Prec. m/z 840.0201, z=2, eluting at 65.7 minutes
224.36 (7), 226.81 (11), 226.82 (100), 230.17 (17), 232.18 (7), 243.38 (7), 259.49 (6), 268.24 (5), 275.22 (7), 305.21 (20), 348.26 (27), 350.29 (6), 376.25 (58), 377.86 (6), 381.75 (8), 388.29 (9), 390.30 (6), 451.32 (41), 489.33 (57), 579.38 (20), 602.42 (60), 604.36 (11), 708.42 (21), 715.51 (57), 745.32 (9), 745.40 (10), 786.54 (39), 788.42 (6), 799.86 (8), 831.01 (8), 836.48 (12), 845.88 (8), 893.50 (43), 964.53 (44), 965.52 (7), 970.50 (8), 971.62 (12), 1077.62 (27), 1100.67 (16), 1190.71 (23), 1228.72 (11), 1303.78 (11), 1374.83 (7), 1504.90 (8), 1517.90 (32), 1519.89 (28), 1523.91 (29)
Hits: {"[TMTpro]-AILLAGQEQK[TMTpro]": "99%"}
Formula: C63[13C]14H133N15[15N]4O21; Calculated monoisotopic mass: 1678.0275 Da; Share of listed intensity explained: 62%; Source protein: ABC transporter ATP-binding protein (Bd0995, Q6MP69); Position in protein: 214-223; Taxon: Bdellovibrio bacteriovorus; Neutral mass: 1678.026 Da; Residues whose order the peaks leave open: none
Peak labels:
224.36 7 ?
226.81 11 ?
226.82 100 ?
230.17 17 ?
232.18 7 ?
243.38 7 ?
259.49 6 ?
268.24 5 ?
275.22 7 ?
305.21 20 whole tag
348.26 27 a1
350.29 6 ?
376.25 58 b1
377.86 6 ?
381.75 8 ?
388.29 9 ?
390.30 6 ?
451.32 41 y1
489.33 57 b2
579.38 20 y2
602.42 60 b3
604.36 11 ?
708.42 21 y3
715.51 57 b4
745.32 9 ?
745.40 10 ?
786.54 39 b5
788.42 6 ?
799.86 8 ?
831.01 8 prec-H2O++
836.48 12 y4
845.88 8 ?
893.50 43 y5
964.53 44 y6
965.52 7 ?
970.50 8 ?
971.62 12 b7
1077.62 27 y7
1100.67 16 b8
1190.71 23 y8
1228.72 11 b9
1303.78 11 y9
1374.83 7 ?
1504.90 8 ?
1517.90 32 ?
1519.89 28 ?
1523.91 29 ?

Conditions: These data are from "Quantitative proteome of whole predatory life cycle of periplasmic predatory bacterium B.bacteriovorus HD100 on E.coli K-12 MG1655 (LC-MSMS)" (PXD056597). The sample originates from Bdellovibrio bacteriovorus HD100. Peptides were generated by digestion with trypsin. Recorded on Orbitrap Fusion Lumos.